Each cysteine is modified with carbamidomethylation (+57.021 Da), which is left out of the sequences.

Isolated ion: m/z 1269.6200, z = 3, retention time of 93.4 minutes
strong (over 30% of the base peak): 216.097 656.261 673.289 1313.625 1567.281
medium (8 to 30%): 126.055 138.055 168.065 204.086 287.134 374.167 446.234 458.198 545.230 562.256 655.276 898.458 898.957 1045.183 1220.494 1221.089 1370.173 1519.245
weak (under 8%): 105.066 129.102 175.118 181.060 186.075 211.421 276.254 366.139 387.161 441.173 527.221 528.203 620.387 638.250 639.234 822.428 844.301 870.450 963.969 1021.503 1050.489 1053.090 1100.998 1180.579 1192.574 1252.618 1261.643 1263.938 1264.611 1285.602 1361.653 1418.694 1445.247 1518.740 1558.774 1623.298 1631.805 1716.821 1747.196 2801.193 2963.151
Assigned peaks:
ion	m/z
y1	175.118
b2	216.097
b3	287.134
b4	374.167
int(SGNQ)	387.161
y4	446.234
b6-H2O	527.221
b6-NH3	528.203
b6	545.230
b7-H2O	655.276
b7-NH3	656.261
b7	673.289
y18(2+)	898.458
y18(2+) isotope	898.957
b11-NH3	1050.489
y24(2+)	1192.574
y25(2+)	1221.089
b27-H2O(2+)	1264.611
y27(2+)	1313.625
y28-NH3(2+)	1361.653
y28(2+)	1370.173
y31(2+)	1518.740
y31(2+) isotope	1519.245
y32-NH3(2+)	1558.774
y32(2+)	1567.281
Assignment: SQASGNQPPSILGQGGSAQNMGPRPGAPSQGLFGQPSSR via the M+1 peak
Posterior probability: 0.90
Modifications: none; Formula: C158H253N53O55S; Theoretical neutral mass: 3804.8350 Da; From protein: Nuclear receptor coactivator 5 (NCOA5, Q9HCD5); Position in protein: 477-515; Protein's organism: Homo sapiens; Residues the ladder does not order: S1-Q2, G5-N6, P9-I11, G13-Q14, G16-M21, G22-Q35, P36-S38

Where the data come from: Taxon: Homo sapiens. Protease for the digest: trypsin. Peptides were fragmented with HCD.